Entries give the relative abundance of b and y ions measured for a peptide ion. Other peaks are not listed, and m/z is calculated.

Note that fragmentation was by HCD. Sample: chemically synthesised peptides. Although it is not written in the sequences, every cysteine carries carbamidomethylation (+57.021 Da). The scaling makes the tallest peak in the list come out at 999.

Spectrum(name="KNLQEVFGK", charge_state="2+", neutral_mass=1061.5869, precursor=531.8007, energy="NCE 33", masses=[147.113, 204.134, 243.145, 307.169, 351.203, 356.229, 450.271, 484.288, 579.314, 613.330, 707.372, 712.399, 820.456, 859.467, 916.489, 934.499], heights=[351, 999, 158, 18, 877, 105, 298, 35, 281, 158, 263, 210, 421, 105, 70, 631], label=["y1+", "y2+", "b2+", "b5++", "y3+", "b3+", "y4+", "b4+", "y5+", "b5+", "y6+", "b6+", "y7+", "b7+", "b8+", "y8+"])

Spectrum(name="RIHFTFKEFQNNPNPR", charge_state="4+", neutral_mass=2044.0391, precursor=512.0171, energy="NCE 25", masses=[204.129, 242.137, 272.172, 277.664, 299.159, 328.187, 386.215, 407.251, 445.572, 483.267, 483.586, 521.600, 597.310, 603.825, 667.854, 695.847, 711.353, 724.875, 746.371, 781.897], heights=[36, 392, 125, 54, 36, 54, 71, 125, 54, 999, 143, 232, 71, 18, 71, 18, 36, 161, 36, 71], label=["b3++", "y4++", "y2+", "b4++", "y5++", "b5++", "y3+", "b3+", "b10+++", "y4+", "b11+++", "b12+++", "y5+", "b9++", "b10++", "y11++", "y6+", "b11++", "y12++", "b12++"])

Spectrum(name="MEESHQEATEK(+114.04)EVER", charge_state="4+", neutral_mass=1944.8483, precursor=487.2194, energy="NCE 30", masses=[175.119, 261.090, 304.162, 307.616, 371.645, 387.709, 390.133, 403.230, 436.166, 452.230, 471.685, 490.571, 502.754, 519.581, 522.209, 532.273, 538.273, 562.596, 586.730, 605.610, 735.353, 774.410, 778.869, 871.325, 903.453, 942.362, 1004.501, 1043.410], heights=[240, 250, 320, 20, 20, 170, 20, 719, 70, 70, 30, 40, 90, 90, 40, 999, 100, 170, 60, 210, 40, 190, 70, 30, 90, 60, 30, 50], label=["y1+", "b2+", "y2+", "b5++", "b6++", "y5++", "b3+", "y3+", "b7++", "y6++", "b8++", "y11+++", "y7++", "y12+++", "b9++", "y4+", "y8++", "y13+++", "b10++", "y14+++", "y11++", "y5+", "y12++", "b7+", "y6+", "b8+", "y7+", "b9+"])

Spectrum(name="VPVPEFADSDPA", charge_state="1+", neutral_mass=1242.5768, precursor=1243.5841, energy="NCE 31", masses=[187.108, 197.128, 296.197, 302.135, 393.250, 522.292, 669.361, 722.299, 740.398, 855.425, 948.395, 1057.484], heights=[240, 470, 180, 130, 120, 290, 190, 150, 160, 350, 919, 999], label=["y2+", "b2+", "b3+", "y3+", "b4+", "b5+", "b6+", "y7+", "b7+", "b8+", "y9+", "b10+"])

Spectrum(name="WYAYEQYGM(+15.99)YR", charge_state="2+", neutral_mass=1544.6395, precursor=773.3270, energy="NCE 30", masses=[175.119, 338.182, 350.150, 421.187, 485.218, 542.239, 584.250, 705.302, 833.361, 962.404, 1125.467, 1196.504, 1359.567], heights=[70, 70, 559, 430, 40, 320, 50, 420, 450, 529, 589, 999, 200], label=["y1+", "y2+", "b2+", "b3+", "y3+", "y4+", "b4+", "y5+", "y6+", "y7+", "y8+", "y9+", "y10+"])

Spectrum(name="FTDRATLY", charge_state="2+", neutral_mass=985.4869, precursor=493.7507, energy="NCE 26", masses=[182.081, 249.123, 295.165, 346.672, 403.214, 420.217, 520.251, 591.289, 623.351, 692.336, 738.378, 805.420, 839.426], heights=[549, 250, 100, 20, 40, 60, 30, 20, 40, 200, 999, 569, 609], label=["y1+", "b2+", "y2+", "b6++", "b7++", "y7++", "b4+", "b5+", "y5+", "b6+", "y6+", "b7+", "y7+"])

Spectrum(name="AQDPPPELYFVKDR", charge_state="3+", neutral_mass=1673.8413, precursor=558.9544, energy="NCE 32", masses=[175.119, 200.103, 290.146, 315.130, 414.224, 418.241, 470.766, 517.309, 535.287, 583.814, 632.340, 664.378, 680.867, 738.380, 827.441, 848.415, 940.525, 1069.568, 1166.620, 1263.673], heights=[70, 240, 10, 130, 10, 40, 10, 40, 20, 260, 999, 80, 789, 20, 80, 10, 60, 40, 240, 130], label=["y1+", "b2+", "y2+", "b3+", "y6++", "y3+", "y7++", "y4+", "y8++", "y9++", "y10++", "y5+", "y11++", "y12++", "y6+", "b8+", "y7+", "y8+", "y9+", "y10+"])